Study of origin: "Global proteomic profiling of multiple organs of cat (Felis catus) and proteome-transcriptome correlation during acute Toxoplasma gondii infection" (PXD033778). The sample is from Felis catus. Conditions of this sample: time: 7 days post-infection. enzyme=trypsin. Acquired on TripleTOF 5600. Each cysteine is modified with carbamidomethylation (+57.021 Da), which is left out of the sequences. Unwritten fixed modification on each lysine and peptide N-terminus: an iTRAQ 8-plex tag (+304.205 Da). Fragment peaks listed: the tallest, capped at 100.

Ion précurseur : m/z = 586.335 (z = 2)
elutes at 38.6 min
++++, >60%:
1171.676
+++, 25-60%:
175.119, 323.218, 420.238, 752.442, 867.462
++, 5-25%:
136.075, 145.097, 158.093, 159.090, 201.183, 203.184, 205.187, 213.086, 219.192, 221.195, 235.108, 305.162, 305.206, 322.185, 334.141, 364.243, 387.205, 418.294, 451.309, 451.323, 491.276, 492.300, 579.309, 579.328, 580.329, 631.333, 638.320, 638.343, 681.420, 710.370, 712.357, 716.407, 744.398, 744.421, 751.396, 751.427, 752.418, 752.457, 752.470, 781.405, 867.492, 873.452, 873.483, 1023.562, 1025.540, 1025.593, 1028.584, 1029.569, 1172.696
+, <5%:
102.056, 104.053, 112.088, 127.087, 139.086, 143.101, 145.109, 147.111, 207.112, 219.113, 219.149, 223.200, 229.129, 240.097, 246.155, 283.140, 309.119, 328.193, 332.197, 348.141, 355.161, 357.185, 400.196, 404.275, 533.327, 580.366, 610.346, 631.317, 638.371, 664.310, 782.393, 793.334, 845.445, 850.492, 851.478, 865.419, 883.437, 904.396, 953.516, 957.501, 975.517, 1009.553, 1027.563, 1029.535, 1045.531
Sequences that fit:
1. DAFLVFR, probability 0.99
Backbone bonds with an ion: 6 of 6 | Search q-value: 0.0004 | Precursor neutral mass: 1170.655 Da
Fragment assignments:
m/z 175.119: y1 +R
m/z 322.185: y2 +F
m/z 752.442: y6
m/z 420.238: b1 +D
m/z 491.276: b2 +A
m/z 638.343: b3 +F
m/z 751.427: b4 +L
m/z 850.492: b5 +V
m/z 158.093: y1-NH3
m/z 305.162: y2-NH3
m/z 610.346: a3
m/z 1171.676: p
m/z 112.088: imm R-NH3